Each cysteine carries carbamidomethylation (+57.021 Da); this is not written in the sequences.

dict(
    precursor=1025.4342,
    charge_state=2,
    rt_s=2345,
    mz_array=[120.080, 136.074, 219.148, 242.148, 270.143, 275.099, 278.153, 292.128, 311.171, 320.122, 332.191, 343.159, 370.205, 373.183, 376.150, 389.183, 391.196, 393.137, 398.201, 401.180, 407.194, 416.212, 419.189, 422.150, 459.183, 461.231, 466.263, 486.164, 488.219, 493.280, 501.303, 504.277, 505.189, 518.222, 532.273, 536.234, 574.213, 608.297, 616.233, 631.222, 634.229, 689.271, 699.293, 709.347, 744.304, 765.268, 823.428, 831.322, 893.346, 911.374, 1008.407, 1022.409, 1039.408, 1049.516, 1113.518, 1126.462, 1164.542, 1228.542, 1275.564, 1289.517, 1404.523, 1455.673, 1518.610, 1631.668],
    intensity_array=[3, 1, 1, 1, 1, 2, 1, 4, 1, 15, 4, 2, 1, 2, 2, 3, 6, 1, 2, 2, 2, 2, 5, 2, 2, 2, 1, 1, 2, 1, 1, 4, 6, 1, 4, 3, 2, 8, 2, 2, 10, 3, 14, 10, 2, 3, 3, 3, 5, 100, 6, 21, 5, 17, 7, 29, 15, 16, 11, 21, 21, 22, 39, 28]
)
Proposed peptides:
  N[Deamidated]GFVLNDYSQPDYEEMK (prob. 95%)
PTMs: deamidation on N1
Elemental formula: C90H128N20O33S
Precursor mass error: -6.6 ppm
Intensity explained: 65%
Cleavages seen: 10 of 16
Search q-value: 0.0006
Protein match: Uncharacterized protein (PPAR00522_LOCUS15330, A0A7S0YPK2)
Stretches of unproven order: N1-F3, N6-D7, S9-Q10, P11-D12, M16-K17
Assigned peaks: 278.153 y2, 407.194 y3, 536.234 y4, 699.293 y5, 911.374 y7, 1126.462 y9, 1289.517 y10, 1518.610 y12, 1631.668 y13, 320.122 b3, 419.189 b4, 532.273 b5, 389.183 y3-18, 518.222 y4-18, 893.346 y7-18, 1022.409 y8-17, 401.180 b4-18, 744.304 b7-17, 292.128 a3, 391.196 a4, 504.277 a5, 343.159 internal LND, 376.150 internal PDY, 393.137 internal NDY, 422.150 internal YEE, 505.189 internal PDYE, 634.229 internal PDYEE, 765.268 internal PDYEEM, 120.080 immonium F, 136.074 immonium Y

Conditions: The sample under study is from Polytomella sp. SAG 198.80. Sample conditions: strain: SAG 198.80; material: cells; medium: HAP medium with acetate (1 gC/L); time: exponential growth phase. Protease used: trypsin. Spectrometer: Q Exactive HF.